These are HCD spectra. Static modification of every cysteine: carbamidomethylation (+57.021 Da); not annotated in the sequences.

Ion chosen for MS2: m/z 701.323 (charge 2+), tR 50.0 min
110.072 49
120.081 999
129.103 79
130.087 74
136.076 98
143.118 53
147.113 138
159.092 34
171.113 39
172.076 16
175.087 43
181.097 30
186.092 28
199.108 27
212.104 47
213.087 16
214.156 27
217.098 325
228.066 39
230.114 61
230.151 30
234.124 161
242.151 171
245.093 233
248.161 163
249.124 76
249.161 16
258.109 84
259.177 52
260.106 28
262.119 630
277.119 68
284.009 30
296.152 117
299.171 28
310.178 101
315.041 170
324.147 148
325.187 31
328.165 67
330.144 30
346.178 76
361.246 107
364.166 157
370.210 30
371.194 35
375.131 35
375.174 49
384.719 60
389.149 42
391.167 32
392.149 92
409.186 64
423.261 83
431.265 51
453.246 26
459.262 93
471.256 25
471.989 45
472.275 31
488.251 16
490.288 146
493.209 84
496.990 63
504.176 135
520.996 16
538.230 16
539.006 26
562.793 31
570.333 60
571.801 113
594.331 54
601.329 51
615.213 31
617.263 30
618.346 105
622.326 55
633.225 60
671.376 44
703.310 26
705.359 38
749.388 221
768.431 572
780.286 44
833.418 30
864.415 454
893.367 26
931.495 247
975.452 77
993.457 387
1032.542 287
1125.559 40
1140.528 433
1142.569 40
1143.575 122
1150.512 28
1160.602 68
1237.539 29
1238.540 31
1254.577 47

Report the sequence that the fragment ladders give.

The precursor, m/z 701.323 with charge state 2+, has neutral mass 1400.631 Da.

y series, C-terminal residue first, counted from water plus a proton (19.018):
y1 147.113: +128.095 = K
y2 248.161: +101.048 = T
y3 361.246: +113.085 = L/I
y4 490.288: +129.042 = E
y5 618.346: +128.058 = Q
y6 749.388: +131.042 = M
y7 864.415: +115.027 = D
y8 993.457: +129.042 = E
y9 1140.528: +147.071 = F
y10 1254.577: +114.049 = N
Gap between the last y ion and the whole peptide (MH+): 147.06 = F

b ladder from the N-terminus, baseline proton = 1.007:
b2 262.119: +261.112 = tentatively F + N, order unknown
b3 409.186: +147.067 = F
b4 538.230: +129.044 = E

For the matched peptide, FNFEDMQEITK, the calculated mass is 1400.628 Da. The steps do not tell L from I, so the letters chosen there are not shown by the ladders.

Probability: 99%
Labelled peaks: 120.081 imm(F), 262.119 b2, 864.415 y7, 1140.528 y9, 993.457 y8, 245.093 b2-NH3, 749.388 y6, 248.161 y2, 234.124 a2, 490.288 y4, 147.113 y1, 504.176 EDMQ internal, 361.246 y3, 618.346 y5, 392.149 FED internal, 258.109 QE internal, 129.103 y1-H2O, 975.452 y8-H2O, 249.124 FE-CO internal, 130.087 y1-NH3, 277.119 FE internal, 409.186 b3, 230.114 QE-CO internal, 1254.577 y10, 389.149 MQE internal, 375.131 DMQ internal, 371.194 QEI internal, 472.275 y4-H2O, 230.151 y2-H2O, 260.106 MQ internal, 538.230 b4